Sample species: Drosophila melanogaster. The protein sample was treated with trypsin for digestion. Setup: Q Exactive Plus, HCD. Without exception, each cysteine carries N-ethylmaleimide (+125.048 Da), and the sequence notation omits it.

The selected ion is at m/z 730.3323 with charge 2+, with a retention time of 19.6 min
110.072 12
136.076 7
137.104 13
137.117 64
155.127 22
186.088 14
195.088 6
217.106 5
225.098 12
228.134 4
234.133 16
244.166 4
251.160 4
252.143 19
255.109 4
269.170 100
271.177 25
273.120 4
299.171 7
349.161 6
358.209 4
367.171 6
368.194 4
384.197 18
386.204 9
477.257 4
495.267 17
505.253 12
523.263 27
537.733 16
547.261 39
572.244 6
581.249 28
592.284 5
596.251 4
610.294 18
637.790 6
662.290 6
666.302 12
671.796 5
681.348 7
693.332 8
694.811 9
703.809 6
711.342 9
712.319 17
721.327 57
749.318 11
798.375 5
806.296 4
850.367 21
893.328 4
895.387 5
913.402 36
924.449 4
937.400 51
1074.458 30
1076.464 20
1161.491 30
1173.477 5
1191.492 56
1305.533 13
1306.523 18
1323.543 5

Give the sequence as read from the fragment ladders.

Since the precursor at m/z 730.3323 has charge 2+, its neutral mass is 1458.650 Da.

y series, C-terminal end first, starting from the mass of water plus a proton (19.018):
y1 155.127: +136.109 = K(+8.01)
y2 269.170: +114.043 = N
y3 384.197: +115.027 = D
y4 547.261: +163.064 = Y
y5 662.290: +115.029 = D
y6 749.318: +87.028 = S
y7 850.367: +101.049 = T
y8 937.400: +87.033 = S
y9 1074.458: +137.058 = H
y10 1161.491: +87.033 = S
Delta (MH+ - last y): 298.17 = a gap, not read here

Start at 1.007 (a proton) and follow the b series from the N-terminus:
b? 186.088: +185.081 = tentatively A + N, or G + Q, order unknown
b? 299.171: +113.083 = L/I
b? 386.204: +87.033 = S
b? 523.263: +137.059 = H
b? 610.294: +87.031 = S
b? 711.342: +101.048 = T
b? 798.375: +87.033 = S
b? 913.402: +115.027 = D
b? 1076.464: +163.062 = Y
b? 1191.492: +115.028 = D
b? 1305.533: +114.041 = N
Gap from the last b ion to MH+ - H2O: 136.11 = K(+8.01)

What the steps support is (185.081 Da)LSHSTSDYDNK[+8.0142]; they leave the rest open. L is written for L/I.

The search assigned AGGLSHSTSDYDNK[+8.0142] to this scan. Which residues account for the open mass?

- AGG: calculated 185.080, observed 185.081
Whole peptide: calculated 1458.647 Da, measured 1458.650.

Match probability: 0.99
Ion assignments:
imm H 110.072
imm Y 136.076
y1-H2O 137.117
y1 155.127
b3 186.088
internal SH 225.098
internal GGL 228.134
y2-H2O 251.160
y2-NH3 252.143
y2 269.170
a4 271.177
b4 299.171
a5 358.209
y3-NH3 367.171
b5-H2O 368.194
y3 384.197
b5 386.204
a6 495.267
b6-H2O 505.253
b6 523.263
y9++ 537.733
y4 547.261
y10-H2O++ 572.244
y10++ 581.249
b7-H2O 592.284
b12++ 596.251
b7 610.294
y11++ 637.790
y5 662.290
y12++ 666.302
b8-H2O 693.332
y13++ 694.811
b8 711.342
prec-H2O++ 721.327
y6 749.318
b9 798.375
y7 850.367
b10-H2O 895.387
b10 913.402
y8 937.400
y9 1074.458
b11 1076.464
y10 1161.491
b12-H2O 1173.477
b12 1191.492
b13 1305.533